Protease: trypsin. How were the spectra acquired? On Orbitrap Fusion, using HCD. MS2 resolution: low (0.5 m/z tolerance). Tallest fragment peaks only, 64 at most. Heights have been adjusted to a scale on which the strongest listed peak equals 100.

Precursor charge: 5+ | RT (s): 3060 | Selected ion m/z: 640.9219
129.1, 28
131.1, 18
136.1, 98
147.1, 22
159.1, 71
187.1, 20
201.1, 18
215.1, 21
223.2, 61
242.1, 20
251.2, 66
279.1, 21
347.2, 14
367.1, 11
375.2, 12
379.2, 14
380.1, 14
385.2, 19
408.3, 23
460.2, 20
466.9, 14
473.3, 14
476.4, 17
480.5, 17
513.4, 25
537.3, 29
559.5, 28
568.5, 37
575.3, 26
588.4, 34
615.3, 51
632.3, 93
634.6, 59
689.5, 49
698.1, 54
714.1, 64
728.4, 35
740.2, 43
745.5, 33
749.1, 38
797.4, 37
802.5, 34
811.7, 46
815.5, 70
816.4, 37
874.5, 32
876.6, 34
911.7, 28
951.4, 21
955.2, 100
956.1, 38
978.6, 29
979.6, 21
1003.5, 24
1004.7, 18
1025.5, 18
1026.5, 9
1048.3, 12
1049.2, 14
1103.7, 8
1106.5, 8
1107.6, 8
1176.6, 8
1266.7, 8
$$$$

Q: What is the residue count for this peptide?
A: A total of 28 residues.

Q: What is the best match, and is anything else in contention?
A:
  SERLELSYQSVSAENLQLQHSLESSTHK (99%)

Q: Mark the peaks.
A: 129.1: y1-18, 136.1: Imm-Y, 147.1: y1, 187.1: b3^2, 367.1: y3-18, 385.2: y3, 408.3: b7^2, 513.4: y9^2, 559.5: y5, 615.3: b5, 698.1: y12^2, 728.4: b6, 797.4: b7-18, 811.7: y14^2, 815.5: b7, 816.4: b7 isotope, 911.7: y16^2, 955.2: y17^2, 978.6: b8, 979.6: b8 isotope, 1025.5: y9, 1026.5: y9 isotope, 1048.3: y19^2, 1106.5: b9, 1176.6: b10-17, 1266.7: y11